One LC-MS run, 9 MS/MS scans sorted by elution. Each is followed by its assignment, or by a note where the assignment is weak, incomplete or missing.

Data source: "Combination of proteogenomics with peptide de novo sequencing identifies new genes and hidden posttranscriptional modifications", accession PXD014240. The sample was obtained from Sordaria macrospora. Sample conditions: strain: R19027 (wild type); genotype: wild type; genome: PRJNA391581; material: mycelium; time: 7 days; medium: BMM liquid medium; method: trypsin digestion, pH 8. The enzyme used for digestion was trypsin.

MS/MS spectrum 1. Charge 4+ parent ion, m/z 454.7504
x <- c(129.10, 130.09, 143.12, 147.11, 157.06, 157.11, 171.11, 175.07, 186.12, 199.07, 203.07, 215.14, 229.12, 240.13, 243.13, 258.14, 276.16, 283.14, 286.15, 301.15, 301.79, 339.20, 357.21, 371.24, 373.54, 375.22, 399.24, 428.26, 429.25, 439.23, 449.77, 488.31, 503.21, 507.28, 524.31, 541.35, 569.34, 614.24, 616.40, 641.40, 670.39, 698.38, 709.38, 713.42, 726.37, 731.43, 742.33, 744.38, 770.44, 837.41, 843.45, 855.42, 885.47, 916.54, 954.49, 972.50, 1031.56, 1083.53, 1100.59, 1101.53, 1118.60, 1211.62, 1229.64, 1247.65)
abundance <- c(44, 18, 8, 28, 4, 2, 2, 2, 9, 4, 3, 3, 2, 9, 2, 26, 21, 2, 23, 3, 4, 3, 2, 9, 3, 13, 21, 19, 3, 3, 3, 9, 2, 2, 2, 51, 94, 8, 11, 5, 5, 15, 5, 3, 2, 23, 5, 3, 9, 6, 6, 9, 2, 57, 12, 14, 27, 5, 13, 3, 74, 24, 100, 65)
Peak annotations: no assignments
Potential peptides: unassigned

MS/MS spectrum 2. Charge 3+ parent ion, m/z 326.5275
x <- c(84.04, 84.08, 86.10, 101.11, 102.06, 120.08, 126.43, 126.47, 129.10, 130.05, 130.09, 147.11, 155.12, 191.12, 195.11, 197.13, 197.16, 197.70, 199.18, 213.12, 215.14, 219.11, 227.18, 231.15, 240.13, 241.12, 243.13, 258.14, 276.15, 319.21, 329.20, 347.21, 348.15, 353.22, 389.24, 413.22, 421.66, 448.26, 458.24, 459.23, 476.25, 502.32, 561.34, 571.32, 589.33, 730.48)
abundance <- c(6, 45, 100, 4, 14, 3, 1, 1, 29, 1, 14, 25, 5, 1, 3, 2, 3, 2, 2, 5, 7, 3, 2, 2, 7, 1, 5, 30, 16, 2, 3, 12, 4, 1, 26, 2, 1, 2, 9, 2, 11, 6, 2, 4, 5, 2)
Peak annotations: no assignments
Potential peptides: not identified

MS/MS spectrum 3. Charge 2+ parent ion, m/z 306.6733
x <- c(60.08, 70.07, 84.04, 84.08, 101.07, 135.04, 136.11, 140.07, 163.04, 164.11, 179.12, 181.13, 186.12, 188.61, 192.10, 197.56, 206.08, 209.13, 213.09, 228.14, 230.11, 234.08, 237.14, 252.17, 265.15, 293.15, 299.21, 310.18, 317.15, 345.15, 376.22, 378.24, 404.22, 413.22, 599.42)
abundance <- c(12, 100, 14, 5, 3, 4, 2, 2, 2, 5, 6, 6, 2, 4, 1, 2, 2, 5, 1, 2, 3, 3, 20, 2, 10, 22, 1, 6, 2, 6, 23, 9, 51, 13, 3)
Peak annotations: no assignments
Potential peptides: no reliable match

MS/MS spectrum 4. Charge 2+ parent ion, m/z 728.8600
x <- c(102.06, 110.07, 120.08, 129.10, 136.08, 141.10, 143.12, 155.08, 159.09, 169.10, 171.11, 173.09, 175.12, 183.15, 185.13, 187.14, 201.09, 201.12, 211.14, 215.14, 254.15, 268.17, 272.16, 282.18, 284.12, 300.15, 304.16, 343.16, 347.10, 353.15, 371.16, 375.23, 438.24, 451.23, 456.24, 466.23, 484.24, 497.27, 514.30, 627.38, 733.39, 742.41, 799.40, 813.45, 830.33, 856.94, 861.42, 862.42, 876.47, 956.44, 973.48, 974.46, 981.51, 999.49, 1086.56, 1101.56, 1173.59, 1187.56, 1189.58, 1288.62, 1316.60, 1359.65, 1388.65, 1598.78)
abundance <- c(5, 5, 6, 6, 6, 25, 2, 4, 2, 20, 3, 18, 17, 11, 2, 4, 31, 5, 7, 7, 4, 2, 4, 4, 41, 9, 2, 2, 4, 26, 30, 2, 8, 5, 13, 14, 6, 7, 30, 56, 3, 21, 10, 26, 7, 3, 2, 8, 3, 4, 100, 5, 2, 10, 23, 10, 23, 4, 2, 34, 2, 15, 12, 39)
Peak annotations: no assignments
Potential peptides: no confident match

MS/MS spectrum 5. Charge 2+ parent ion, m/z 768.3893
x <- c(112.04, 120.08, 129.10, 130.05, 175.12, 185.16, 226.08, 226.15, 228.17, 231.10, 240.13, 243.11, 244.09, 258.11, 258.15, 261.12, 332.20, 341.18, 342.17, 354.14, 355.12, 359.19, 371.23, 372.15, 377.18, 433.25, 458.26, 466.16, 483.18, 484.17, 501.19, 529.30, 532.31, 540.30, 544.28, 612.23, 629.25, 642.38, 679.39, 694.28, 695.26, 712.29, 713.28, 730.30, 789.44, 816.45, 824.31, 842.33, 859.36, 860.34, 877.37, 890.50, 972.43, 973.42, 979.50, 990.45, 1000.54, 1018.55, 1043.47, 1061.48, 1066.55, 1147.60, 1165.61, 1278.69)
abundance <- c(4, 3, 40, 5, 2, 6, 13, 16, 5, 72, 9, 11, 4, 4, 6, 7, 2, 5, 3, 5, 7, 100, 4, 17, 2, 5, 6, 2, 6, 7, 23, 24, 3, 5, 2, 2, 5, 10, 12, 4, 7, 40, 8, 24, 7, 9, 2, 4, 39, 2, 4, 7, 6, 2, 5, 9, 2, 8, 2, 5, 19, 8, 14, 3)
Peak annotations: no assignments
Potential peptides: none found

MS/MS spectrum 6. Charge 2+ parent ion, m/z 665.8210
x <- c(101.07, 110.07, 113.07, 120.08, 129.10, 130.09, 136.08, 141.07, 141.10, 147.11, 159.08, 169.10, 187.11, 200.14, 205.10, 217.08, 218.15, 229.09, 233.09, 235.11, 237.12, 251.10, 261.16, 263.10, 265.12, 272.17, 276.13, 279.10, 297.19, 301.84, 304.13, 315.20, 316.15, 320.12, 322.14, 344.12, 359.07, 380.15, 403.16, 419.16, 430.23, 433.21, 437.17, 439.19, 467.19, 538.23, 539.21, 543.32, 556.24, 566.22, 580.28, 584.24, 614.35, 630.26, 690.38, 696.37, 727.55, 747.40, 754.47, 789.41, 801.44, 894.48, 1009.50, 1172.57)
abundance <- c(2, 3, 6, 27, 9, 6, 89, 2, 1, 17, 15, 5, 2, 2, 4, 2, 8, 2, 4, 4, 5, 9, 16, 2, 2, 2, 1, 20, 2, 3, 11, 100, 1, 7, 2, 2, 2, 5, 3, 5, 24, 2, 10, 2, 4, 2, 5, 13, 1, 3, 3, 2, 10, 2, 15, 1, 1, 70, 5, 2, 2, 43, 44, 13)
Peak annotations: no assignments
Potential peptides: no reliable match

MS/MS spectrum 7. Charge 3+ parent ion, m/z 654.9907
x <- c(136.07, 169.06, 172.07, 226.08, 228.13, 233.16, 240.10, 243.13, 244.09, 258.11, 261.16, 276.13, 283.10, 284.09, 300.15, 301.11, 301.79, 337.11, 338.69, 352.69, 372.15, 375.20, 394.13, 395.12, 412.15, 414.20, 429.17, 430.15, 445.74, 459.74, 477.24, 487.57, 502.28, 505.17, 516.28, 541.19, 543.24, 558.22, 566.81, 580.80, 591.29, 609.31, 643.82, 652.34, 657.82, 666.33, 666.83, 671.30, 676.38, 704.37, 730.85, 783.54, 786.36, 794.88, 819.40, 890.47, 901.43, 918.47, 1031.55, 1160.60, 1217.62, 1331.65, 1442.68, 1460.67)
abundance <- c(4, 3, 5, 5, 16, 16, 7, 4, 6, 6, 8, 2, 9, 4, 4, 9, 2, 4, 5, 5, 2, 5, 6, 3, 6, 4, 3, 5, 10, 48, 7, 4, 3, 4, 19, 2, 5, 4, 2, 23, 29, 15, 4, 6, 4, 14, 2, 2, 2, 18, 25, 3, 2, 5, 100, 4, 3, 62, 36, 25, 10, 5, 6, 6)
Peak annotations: no assignments
Potential peptides: not identified

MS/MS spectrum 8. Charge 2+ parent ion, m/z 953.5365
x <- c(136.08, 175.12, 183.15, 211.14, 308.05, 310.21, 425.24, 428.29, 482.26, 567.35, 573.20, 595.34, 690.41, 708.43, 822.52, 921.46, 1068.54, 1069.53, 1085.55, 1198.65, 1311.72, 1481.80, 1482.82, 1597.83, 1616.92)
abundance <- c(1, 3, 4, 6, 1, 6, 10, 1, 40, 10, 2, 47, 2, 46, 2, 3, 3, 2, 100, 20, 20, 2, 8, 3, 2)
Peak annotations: no assignments
Potential peptides: none found

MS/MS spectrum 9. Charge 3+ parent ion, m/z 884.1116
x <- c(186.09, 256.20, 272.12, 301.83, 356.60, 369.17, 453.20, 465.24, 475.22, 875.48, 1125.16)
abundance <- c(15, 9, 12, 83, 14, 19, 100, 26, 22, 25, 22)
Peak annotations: no assignments
Potential peptides: unknown